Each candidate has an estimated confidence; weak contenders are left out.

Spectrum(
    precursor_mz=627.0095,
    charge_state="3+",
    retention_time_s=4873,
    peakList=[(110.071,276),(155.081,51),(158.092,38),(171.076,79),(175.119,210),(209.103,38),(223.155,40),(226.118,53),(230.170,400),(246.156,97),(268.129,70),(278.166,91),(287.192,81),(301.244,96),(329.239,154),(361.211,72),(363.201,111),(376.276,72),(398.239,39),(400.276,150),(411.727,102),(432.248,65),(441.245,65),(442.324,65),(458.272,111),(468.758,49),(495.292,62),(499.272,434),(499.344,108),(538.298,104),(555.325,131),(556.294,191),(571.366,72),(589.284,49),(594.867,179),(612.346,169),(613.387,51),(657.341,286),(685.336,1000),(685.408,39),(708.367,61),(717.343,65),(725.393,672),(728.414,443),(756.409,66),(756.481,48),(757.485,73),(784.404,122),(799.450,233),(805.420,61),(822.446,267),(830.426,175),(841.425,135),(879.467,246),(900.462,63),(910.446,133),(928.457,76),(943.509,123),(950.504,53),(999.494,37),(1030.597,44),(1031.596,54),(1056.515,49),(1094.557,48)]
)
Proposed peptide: [TMT6plex]-VAVNDAHLLQYNHR
Match probability: 99%
PTMs: a TMT 6/10/11-plex tag on the N-terminus; Elemental formula: C80[13C]4H132N25[15N]O23; Explained intensity: 29%; Backbone bonds with an ion: 11 of 13; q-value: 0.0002; Measured neutral mass: 1878.007 Da; Order not shown by the fragments: Y11-H13
What each peak is: 175.119: y_1; 589.284: y_4; 717.343: y_5; 830.426: y_6; 943.509: y_7; 329.239: b_1; 400.276: b_2; 499.344: b_3; 613.387: b_4; 728.414: b_5; 799.450: b_6; 468.758: b_7²⁺; 158.092: y_1-NH3; 301.244: a_1; 110.071: Imm-H; 230.170: intact tag

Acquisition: Species: Sus scrofa domesticus. The sample: material: lung tissue; tmt mix: control and hydrogen sulfide inhalation lung samples; fraction: fraction 4. The protease here was trypsin. Instrument: Orbitrap Fusion Lumos; fragmentation: HCD.